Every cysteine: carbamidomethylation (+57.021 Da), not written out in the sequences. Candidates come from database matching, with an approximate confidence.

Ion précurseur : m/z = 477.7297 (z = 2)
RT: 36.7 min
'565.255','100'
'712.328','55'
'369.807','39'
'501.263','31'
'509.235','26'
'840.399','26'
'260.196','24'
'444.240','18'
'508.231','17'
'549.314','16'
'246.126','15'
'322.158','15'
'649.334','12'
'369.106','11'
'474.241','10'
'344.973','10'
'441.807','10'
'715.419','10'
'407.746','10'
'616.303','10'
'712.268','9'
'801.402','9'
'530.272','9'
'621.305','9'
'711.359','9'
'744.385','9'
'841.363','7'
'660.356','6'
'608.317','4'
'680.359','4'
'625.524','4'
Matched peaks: 322.16 y2, 508.23 y3, 565.26 y4, 712.33 y5
Putative IDs:
1) ELFGWM[Oxidation]R (confidence 99%)
Molecular formula: C44H63N11O11S; Theoretical neutral mass: 953.4429 Da; Mass error: +2.0 ppm; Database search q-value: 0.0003; Source protein: Phosphogluconate dehydratase (edd, A0A0H3CB86); Precursor neutral mass: 953.445 Da

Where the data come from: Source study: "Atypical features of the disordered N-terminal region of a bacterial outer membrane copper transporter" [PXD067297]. The sample comes from Caulobacter vibrioides NA1000. The protein sample was treated with trypsin for digestion. Run on timsTOF Pro.